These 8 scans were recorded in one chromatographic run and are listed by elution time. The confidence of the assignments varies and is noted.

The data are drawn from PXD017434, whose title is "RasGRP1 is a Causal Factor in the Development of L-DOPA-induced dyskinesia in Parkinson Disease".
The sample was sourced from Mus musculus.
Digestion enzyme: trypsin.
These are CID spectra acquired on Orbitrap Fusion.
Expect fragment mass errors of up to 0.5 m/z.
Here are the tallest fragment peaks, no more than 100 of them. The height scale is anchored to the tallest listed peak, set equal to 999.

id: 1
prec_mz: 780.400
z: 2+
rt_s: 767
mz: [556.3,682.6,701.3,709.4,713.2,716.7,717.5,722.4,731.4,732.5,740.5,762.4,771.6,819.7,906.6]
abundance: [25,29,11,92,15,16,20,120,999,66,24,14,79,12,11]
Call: [+229.1629]-RTS[+79.9663]SGGGGGTGK[+229.1629]
Certainty: 50%
Could also be: [+229.1629]-RT[+79.9663]SSGGGGGTGK[+229.1629] - 30%; [+229.1629]-RTSS[+79.9663]GGGGGTGK[+229.1629] - 10%
The doubt is over which residue is modified.
Fragment matches for the first candidate:
- 556.3: b3-H3PO4
- 731.4: parent-H3PO4++
- 771.6: parent-H2O++

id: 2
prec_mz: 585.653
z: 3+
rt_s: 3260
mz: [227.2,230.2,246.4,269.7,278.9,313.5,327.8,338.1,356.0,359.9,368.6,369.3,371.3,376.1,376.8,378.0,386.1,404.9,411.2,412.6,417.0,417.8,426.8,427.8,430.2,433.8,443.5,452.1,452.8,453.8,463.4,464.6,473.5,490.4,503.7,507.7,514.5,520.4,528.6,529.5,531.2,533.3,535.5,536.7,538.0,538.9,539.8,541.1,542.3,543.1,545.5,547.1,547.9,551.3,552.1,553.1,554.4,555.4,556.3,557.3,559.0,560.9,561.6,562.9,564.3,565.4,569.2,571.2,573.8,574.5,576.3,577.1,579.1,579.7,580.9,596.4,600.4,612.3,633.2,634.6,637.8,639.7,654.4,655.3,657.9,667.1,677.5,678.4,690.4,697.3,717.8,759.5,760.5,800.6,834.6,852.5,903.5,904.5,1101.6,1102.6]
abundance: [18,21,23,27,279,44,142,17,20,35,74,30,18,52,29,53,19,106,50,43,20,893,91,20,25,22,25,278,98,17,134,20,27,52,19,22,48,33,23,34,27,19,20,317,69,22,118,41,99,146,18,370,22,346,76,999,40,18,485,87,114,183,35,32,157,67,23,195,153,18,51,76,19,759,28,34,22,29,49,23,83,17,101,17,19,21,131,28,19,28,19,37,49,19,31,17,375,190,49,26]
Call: [+229.1629]-RST[+79.9663]PTPELTSK[+229.1629]
Certainty: 60%
Could also be: [+229.1629]-RS[+79.9663]TPTPELTSK[+229.1629] - 25%; [+229.1629]-RSTPT[+79.9663]PELTSK[+229.1629] - 15%
The doubt is over which residue is modified.
Fragment matches for the first candidate:
- 463.4: y2
- 564.3: y3
- 677.5: y4
- 903.5: y6
- 452.1: y6++
- 1101.6: y8
- 551.3: y8++
- 654.4: b3
- 539.8: b7++
- 596.4: b8++
- 542.3: y8-H2O++
- 556.3: b3-H3PO4
- 278.9: b3-H3PO4++
- 417.8: b5-H2O++
- 637.8: b9-H2O++
- 553.1: parent-H3PO4+++
- 579.7: parent-H2O+++
- 464.6: y2 isotope
- 557.3: b3-H3PO4 isotope
- 565.4: y3 isotope
- 655.3: b3 isotope
- 678.4: y4 isotope
- 904.5: y6 isotope
- 1102.6: y8 isotope

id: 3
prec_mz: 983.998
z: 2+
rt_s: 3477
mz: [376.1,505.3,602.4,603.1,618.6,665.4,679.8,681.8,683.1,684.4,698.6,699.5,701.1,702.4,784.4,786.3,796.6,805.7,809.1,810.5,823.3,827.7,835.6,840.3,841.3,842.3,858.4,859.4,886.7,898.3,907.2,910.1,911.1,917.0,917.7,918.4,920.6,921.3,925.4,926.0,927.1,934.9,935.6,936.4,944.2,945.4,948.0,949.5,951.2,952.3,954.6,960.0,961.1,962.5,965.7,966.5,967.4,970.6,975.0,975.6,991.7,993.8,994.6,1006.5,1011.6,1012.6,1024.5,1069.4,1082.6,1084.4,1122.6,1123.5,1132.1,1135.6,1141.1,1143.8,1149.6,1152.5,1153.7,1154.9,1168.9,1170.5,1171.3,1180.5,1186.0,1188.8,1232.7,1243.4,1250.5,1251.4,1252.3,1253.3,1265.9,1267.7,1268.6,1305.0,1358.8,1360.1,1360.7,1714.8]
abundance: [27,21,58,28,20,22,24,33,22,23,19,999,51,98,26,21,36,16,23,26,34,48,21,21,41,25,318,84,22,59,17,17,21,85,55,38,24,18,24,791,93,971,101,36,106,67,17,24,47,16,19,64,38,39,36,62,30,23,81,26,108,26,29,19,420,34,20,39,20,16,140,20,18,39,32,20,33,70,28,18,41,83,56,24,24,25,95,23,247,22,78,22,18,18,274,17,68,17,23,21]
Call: [+229.1629]-GTSQVSS[+79.9663]PSQPPEK[+229.1629]
Certainty: 70%
Could also be: [+229.1629]-GTSQVS[+79.9663]SPSQPPEK[+229.1629] - 25%
The doubt is over which residue is modified.
Fragment matches for the first candidate:
- 505.3: y2
- 602.4: y3
- 699.5: y4
- 1011.6: y7
- 702.4: b5
- 1268.6: b10
- 810.5: y5-NH3
- 994.6: y7-NH3
- 684.4: b5-H2O
- 858.4: b7-H3PO4
- 1122.6: b9-H2O
- 1170.5: b10-H3PO4
- 1250.5: b10-H2O
- 1267.7: b11-H3PO4
- 934.9: parent-H3PO4++
- 975.0: parent-H2O++
- 859.4: b7-H3PO4 isotope
- 1012.6: y7 isotope
- 1251.4: b10-H2O isotope

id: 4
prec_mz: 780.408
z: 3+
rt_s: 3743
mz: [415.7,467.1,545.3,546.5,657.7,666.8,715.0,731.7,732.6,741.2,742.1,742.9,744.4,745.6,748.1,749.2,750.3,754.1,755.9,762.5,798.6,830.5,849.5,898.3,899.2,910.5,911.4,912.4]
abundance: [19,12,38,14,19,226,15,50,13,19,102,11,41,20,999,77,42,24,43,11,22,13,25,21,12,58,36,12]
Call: [+229.1629]-AEDGAAPS[+79.9663]PSSETPK[+229.1629]K[+229.1629]
Certainty: 75%
Could also be: [+229.1629]-AEDGAAPSPSSET[+79.9663]PK[+229.1629]K[+229.1629] - 5%; [+229.1629]-AEDGAAPSPS[+79.9663]SETPK[+229.1629]K[+229.1629] - 5%
The doubt is over which residue is modified.
Fragment matches for the first candidate:
- 666.8: y8++
- 798.6: y10++
- 898.3: y13++
- 545.3: b3
- 744.4: b6
- 910.5: b8-H3PO4
- 748.1: parent-H3PO4+++
- 546.5: b3 isotope
- 911.4: b8-H3PO4 isotope

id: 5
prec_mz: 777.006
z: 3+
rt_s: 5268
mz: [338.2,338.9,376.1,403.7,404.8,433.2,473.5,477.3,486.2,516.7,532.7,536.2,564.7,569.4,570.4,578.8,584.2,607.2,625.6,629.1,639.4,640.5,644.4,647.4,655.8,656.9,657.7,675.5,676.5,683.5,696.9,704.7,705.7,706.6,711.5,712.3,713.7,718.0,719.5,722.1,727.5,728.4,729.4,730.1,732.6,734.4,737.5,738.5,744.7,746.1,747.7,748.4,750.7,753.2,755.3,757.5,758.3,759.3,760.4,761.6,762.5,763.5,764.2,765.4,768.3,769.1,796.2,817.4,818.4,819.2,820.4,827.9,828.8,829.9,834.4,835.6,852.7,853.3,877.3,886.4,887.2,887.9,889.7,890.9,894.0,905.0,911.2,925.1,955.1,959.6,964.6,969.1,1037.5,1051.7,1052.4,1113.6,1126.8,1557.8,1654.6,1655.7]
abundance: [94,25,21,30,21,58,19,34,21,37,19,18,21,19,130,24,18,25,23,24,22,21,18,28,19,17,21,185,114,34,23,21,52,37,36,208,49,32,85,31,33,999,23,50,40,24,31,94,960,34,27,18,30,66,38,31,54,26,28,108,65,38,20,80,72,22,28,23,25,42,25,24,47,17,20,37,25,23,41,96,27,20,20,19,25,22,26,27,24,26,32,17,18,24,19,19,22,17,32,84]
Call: [+229.1629]-SENSSTQS[+79.9663]S[+79.9663]PEMPTTK[+229.1629]
Certainty: 85%
Could also be: none close
Calculated monoisotopic mass: 2327.9999 Da | Cleavages seen: 6 of 15 | Order not fixed by the main ion series: S1-S4, Q7-M12, P13-T14
Fragment matches:
- 376.1: y1
- 477.3: y2
- 675.5: y4
- 338.2: y4++
- 647.4: b4
- 734.4: b5
- 835.6: b6
- 1654.6: b12
- 817.4: b6-H2O
- 818.4: b6-NH3
- 744.7: parent-H3PO4+++

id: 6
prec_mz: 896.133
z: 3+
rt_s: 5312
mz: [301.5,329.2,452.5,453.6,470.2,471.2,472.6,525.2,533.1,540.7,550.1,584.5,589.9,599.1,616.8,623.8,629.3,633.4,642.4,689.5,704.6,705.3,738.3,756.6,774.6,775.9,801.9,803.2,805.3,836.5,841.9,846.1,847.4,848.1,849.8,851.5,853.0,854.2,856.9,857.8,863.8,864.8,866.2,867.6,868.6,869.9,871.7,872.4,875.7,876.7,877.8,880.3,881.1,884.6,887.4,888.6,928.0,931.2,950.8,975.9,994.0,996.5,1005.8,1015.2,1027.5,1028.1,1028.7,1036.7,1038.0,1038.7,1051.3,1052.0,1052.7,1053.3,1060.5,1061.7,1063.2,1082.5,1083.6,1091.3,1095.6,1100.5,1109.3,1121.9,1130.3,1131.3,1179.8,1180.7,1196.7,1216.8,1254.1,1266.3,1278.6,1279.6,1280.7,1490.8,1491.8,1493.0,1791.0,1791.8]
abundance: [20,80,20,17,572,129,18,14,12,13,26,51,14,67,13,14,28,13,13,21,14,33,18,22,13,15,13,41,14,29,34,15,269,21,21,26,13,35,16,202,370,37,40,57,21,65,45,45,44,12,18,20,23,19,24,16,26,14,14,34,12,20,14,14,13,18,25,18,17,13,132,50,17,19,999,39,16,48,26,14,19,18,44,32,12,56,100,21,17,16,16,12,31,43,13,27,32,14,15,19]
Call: [+229.1629]-VPSAPGQESPVPDTK[+229.1629]ST[+79.9663]PPTR
Certainty: 75%
Could also be: [+229.1629]-VPSAPGQESPVPDTK[+229.1629]S[+79.9663]TPPTR - 15%; [+229.1629]-VPSAPGQESPVPDT[+79.9663]K[+229.1629]STPPTR - 10%
The doubt is over which residue is modified.
Fragment matches for the first candidate:
- 470.2: y4
- 599.1: y8++
- 803.2: y12++
- 1179.8: y20++
- 329.2: b1
- 584.5: b4
- 1082.5: b9
- 1278.6: b11
- 1490.8: b13
- 550.1: y8-H3PO4++
- 1060.5: b17-H3PO4++
- 863.8: parent-H3PO4+++
- 471.2: y4 isotope
- 1083.6: b9 isotope

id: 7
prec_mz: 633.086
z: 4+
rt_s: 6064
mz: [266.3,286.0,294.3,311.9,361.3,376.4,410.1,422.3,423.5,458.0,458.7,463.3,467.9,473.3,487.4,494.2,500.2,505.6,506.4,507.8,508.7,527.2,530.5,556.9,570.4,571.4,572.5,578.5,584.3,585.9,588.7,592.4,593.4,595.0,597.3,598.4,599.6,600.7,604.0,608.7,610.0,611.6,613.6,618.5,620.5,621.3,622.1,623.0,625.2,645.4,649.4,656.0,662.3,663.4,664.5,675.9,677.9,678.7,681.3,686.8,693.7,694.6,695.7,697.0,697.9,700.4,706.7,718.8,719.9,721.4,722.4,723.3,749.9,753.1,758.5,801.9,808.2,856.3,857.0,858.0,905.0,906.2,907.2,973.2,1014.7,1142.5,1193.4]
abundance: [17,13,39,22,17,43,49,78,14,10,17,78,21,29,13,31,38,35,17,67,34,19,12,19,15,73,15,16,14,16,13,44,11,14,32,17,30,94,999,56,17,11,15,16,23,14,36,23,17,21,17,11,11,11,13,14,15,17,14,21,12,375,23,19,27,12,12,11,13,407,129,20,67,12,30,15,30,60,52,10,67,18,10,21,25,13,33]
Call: [+229.1629]-TYQVPPVQPAS[+79.9663]PGSHNALK[+229.1629]
Certainty: 85%
Could also be: [+229.1629]-TYQVPPVQPASPGS[+79.9663]HNALK[+229.1629] - 15%
The doubt is over which residue is modified.
Calculated monoisotopic mass: 2528.3194 Da | Cleavages seen: 7 of 18 | Order not fixed by the main ion series: T1-Y2, P5-V7, A10-L18
Fragment matches for the first candidate:
- 376.4: y1
- 694.6: y11++
- 758.5: y12++
- 905.0: y15++
- 604.0: y15+++
- 494.2: b2
- 622.1: b3
- 721.4: b4
- 1014.7: b7
- 620.5: b9++
- 645.4: y11-H3PO4++
- 722.4: b4 isotope

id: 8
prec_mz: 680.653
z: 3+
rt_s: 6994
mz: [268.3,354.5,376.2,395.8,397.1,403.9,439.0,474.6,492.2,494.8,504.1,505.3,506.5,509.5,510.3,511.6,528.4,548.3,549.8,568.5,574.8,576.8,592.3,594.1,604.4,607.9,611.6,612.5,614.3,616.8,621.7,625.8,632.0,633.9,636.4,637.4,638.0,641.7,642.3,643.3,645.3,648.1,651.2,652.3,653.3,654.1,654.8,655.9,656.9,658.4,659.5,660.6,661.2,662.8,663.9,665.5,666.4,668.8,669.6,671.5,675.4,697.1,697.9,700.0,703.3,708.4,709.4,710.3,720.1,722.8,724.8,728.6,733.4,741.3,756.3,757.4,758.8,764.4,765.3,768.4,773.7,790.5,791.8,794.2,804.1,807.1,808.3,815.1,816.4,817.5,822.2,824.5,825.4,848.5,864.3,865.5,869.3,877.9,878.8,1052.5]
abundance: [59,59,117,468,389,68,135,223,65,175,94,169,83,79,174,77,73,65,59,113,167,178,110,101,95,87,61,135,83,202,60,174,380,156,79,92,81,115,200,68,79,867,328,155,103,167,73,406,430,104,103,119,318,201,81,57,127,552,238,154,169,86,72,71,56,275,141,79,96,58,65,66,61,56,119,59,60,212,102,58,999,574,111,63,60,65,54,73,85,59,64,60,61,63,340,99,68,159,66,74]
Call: [+42.0106]-SALT[+79.9663]PPTDM[+15.9949]PTPTTDK[+229.1629]
Certainty: 35%
Could also be: [+42.0106]-S[+79.9663]ALTPPTDM[+15.9949]PTPTTDK[+229.1629] - 25%; [+42.0106]-SALTPPTDM[+15.9949]PT[+79.9663]PTTDK[+229.1629] - 20%; [+42.0106]-SALTPPT[+79.9663]DM[+15.9949]PTPTTDK[+229.1629] - 20%
The doubt is over which residue is modified.
Fragment matches for the first candidate:
- 376.2: y1
- 790.5: y5
- 568.5: y8++
- 773.7: y12++
- 864.3: y13++
- 1052.5: b9
- 815.1: y13-H3PO4++
- 397.1: b4-H3PO4
- 576.8: b11-H3PO4++
- 395.8: y5++ or b7++
- 592.3: y3 or b5
- 616.8: b11-H2O++ or y9-H2O++
- 648.1: parent-H3PO4+++